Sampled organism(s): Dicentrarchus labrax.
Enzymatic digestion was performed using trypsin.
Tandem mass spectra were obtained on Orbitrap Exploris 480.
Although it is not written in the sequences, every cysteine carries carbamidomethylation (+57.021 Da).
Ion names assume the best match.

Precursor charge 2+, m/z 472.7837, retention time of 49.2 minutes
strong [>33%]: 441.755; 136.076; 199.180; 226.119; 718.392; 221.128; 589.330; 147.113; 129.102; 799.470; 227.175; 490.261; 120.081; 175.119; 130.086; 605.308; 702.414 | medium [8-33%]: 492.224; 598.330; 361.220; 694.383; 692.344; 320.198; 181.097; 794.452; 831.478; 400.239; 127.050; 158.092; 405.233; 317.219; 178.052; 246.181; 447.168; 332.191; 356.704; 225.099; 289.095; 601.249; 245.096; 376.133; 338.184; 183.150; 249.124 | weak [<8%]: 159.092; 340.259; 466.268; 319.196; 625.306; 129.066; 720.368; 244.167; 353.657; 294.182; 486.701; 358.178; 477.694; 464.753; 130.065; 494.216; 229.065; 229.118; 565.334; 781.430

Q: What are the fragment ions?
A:
- 129.102: y1-H2O
- 130.086: y1-NH3
- 147.113: y1
- 199.180: a2
- 227.175: b2
- 332.191: y3
- 340.259: b3
- 492.224: y4
- 605.308: y5
- 718.392: y6
- 781.430: b7-NH3
- 831.478: y7

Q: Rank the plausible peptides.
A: LLLLCQGK (prob. 99%)

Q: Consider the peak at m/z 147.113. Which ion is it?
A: m/z 147.113 is y1: the last residue (K), charge 1+.

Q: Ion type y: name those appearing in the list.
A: y1, y3, y4, y5, y6 and y7.